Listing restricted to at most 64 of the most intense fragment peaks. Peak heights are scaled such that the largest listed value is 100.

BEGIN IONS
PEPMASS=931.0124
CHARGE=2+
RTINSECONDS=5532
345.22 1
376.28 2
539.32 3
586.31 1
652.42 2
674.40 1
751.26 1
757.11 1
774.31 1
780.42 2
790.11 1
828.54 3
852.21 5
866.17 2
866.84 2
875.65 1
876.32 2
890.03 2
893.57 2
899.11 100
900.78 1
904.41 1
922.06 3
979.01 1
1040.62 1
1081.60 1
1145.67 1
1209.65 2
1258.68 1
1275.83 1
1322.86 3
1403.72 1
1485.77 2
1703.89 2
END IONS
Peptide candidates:
- [TMT6plex]-DISEM[Oxidation]FLQIYK[TMT6plex]	highly likely, 90%
Modifications: a TMT 6/10/11-plex tag on the N-terminus, oxidation on M5 and a TMT 6/10/11-plex tag on K11
Chemical formula: C80[13C]8H139N15[15N]2O24S
Mass error: -0.3 ppm
Explained intensity: 15%
Protein match: Mucin-1 (MUC1, P15941)
Neutral mass: 1860.010 Da
Residues whose order the peaks leave open: I2-E4, M5-F6
Assignments:
| m/z | ion |
|---|---|
| 345.22 | b1 |
| 376.28 | y1 |
| 539.32 | y2 |
| 652.42 | y3 |
| 674.40 | b4 |
| 780.42 | y4 |
| 893.57 | y5 |
| 922.06 | p-H2O²⁺ |
| 1081.60 | b7 |
| 1209.65 | b8 |
| 1322.86 | b9 |
| 1485.77 | b10 |

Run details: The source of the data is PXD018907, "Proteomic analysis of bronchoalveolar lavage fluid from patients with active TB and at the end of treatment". This one is from Homo sapiens. Recorded for this sample: material: bronchoalveolar lavage fluid supernatant; mixed groups: active TB pretreatment and end of treatment in one TMT set; extract: albumin and IgG depleted, C18 StageTip fractionated peptides; fraction: fraction 8. Protease for the digest: trypsin. Recorded with CID fragmentation (instrument: Orbitrap Fusion Lumos). The fragment scans are low resolution (about ±0.5 m/z).